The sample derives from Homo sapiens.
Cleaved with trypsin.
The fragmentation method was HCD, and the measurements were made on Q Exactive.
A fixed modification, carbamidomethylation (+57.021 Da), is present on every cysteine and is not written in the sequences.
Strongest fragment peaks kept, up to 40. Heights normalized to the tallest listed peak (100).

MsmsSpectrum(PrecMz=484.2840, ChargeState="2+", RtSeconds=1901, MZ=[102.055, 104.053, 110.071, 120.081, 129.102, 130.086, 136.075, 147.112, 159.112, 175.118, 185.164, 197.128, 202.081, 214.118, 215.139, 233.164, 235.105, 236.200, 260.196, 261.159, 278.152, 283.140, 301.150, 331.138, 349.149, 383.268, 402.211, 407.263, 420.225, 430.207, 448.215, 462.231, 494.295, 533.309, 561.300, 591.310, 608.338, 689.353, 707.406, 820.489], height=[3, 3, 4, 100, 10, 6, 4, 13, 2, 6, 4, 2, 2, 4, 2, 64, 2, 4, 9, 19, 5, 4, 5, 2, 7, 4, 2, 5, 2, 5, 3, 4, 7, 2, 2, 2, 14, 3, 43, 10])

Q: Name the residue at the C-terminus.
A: K, lysine.

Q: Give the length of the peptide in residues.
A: 8 residues long.

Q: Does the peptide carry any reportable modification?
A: No reportable modification.

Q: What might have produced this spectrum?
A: FLVNSFLK (firm)

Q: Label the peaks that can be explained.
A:
120.081	F immonium
233.164	a2
707.406	y6
261.159	b2
608.338	y5
147.112	y1
129.102	y1-H2O
820.489	y7
260.196	y2
494.295	y4
349.149	internal NSF
130.086	y1-NH3
301.150	internal VNS
407.263	y3
214.118	internal VN
462.231	internal NSFL
283.140	internal VNS-H2O
448.215	internal VNSF
533.309	a5
202.081	internal NS
561.300	b5
235.105	internal SF
591.310	y5-NH3
331.138	internal NSF-H2O

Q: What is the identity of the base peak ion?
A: For m/z 120.081, the assignment is F immonium: the immonium ion of phenylalanine.

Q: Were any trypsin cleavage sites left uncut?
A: No.

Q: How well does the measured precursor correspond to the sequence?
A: That is an error of -0.4 ppm, since the calculated m/z is 484.2842.

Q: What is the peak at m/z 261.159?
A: The ion b2 gives the peak at m/z 261.159; it corresponds to the first 2 residues (FL), charge 1+.